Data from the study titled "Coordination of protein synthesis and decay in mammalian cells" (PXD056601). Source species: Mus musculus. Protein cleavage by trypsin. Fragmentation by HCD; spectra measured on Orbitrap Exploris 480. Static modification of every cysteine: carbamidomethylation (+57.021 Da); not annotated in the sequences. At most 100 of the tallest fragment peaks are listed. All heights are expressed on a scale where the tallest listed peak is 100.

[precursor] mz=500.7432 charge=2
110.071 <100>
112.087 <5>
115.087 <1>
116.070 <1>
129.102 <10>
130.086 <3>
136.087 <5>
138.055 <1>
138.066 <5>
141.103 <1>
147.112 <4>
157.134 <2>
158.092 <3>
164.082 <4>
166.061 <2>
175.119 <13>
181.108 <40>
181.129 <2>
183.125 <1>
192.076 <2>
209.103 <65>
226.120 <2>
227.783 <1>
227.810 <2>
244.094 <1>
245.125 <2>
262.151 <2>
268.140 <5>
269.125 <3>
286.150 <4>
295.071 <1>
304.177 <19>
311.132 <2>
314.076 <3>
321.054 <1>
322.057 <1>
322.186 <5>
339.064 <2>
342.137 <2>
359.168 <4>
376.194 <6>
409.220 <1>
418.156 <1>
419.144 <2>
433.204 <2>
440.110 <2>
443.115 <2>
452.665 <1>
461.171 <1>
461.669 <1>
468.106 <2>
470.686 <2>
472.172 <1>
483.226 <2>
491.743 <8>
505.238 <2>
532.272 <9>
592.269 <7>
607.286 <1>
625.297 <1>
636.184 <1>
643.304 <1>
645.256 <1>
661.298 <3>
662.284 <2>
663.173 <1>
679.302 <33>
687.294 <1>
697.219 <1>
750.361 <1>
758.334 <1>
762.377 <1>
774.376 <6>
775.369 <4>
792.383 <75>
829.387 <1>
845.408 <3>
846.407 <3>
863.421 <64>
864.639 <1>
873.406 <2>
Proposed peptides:
1. HALSSENSR (confident, 99%)
Modified residues: none
Formula: C39H65N15O16
Monoisotopic mass: 999.4734 Da
Precursor error: -1.5 ppm
Bonds covered: 8 of 8
Organism: Mus musculus
Ions assigned: {"110.071": "immonium H", "112.087": "immonium R-NH3", "158.092": "y1-NH3", "175.119": "y1", "181.108": "a2", "209.103": "b2", "244.094": "EN internal", "245.125": "y2-NH3", "262.151": "y2", "304.177": "b3-H2O", "322.186": "b3", "359.168": "y3-NH3", "376.194": "y3", "409.220": "b4", "418.156": "SSEN internal", "491.743": "precursor-H2O^2+", "505.238": "y4", "592.269": "y5", "607.286": "b6-H2O", "625.297": "b6", "661.298": "y6-H2O", "679.302": "y6", "774.376": "y7-H2O", "792.383": "y7", "845.408": "y8-H2O", "846.407": "y8-H2O isotope", "863.421": "y8"}